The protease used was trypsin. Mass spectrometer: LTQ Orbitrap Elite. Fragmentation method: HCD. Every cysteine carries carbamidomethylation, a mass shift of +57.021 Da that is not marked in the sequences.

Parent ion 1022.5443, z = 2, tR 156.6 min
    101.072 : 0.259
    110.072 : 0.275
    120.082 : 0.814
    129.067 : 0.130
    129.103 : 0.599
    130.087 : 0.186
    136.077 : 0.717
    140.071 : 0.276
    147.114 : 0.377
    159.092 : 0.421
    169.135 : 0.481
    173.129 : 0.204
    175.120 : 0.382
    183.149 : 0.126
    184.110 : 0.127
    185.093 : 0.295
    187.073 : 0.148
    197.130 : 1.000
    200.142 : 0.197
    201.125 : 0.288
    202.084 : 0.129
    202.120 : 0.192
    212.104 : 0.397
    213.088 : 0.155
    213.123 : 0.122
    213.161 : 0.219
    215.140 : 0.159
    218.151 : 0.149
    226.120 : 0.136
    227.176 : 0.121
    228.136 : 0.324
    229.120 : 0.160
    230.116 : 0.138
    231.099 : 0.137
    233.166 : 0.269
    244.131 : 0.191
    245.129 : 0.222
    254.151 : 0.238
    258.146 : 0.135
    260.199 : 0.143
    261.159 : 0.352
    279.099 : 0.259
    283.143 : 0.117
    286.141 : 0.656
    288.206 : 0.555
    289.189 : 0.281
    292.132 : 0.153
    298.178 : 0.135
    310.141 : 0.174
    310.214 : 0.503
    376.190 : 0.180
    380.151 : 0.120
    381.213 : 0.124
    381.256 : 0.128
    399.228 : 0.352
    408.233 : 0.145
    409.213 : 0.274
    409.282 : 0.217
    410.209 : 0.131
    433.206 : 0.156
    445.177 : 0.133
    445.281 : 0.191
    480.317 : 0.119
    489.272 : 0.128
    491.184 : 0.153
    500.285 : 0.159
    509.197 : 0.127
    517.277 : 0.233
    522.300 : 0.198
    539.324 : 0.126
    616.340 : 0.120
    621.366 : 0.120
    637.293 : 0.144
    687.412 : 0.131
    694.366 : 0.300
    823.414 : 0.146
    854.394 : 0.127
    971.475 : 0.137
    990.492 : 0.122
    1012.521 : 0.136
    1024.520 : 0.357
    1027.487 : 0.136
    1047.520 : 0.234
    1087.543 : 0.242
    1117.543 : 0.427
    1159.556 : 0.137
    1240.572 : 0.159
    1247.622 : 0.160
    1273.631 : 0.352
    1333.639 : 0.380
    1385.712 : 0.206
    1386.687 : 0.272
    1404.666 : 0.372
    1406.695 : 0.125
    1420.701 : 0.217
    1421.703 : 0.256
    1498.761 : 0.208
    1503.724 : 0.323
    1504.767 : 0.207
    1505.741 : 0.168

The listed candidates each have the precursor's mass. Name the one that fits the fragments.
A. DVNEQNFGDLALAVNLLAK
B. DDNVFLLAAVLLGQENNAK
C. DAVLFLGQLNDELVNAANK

C - DAVLFLGQLNDELVNAANK.

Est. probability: 99%
Fragment assignments: {"y1 +K": 147.11, "y2 +N": 261.16, "y5 +NAA": 517.28, "y6 +V": 616.34, "y10": 1087.54, "y13 +GQL": 1385.71, "b2 +DA": 187.07, "b3 +V": 286.14, "b4 +L": 399.23, "y1-H2O": 129.10, "y1-NH3": 130.09, "y2-NH3": 244.13, "b4-H2O": 381.21, "a3": 258.15, "Imm-Q": 101.07, "Imm-F": 120.08}
Probable second peptide in the scan: QTPVIVASAQGGMDIEGVAAK, charge 2, m/z 1021.54; its peaks: y2 218.15, b2 230.12, y3 289.19, y5 445.28, b5 539.32, y7 687.41, y11 1047.52